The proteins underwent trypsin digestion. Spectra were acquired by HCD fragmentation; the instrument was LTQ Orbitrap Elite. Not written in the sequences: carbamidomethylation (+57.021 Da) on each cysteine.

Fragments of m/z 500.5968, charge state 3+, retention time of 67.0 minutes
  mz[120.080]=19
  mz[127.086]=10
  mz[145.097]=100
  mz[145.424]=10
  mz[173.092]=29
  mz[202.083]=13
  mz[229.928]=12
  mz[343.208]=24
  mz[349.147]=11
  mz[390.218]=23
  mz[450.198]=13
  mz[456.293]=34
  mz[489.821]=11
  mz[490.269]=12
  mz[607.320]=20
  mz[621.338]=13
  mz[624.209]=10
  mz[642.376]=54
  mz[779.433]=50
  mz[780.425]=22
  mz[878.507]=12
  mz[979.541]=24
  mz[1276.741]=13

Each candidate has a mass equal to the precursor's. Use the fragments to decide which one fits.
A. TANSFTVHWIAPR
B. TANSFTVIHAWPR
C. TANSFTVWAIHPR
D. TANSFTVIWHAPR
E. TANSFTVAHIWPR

Candidate A, TANSFTVHWIAPR.

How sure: 99%
Labelled peaks:
343.208,y3
456.293,y4
642.376,y5
779.433,y6
390.218,y6++
878.507,y7
979.541,y8
490.269,y8++
607.320,y10++
173.092,b2
145.097,a2
202.083,int. NS
349.147,int. NSF
450.198,int. NSFT
120.080,F immonium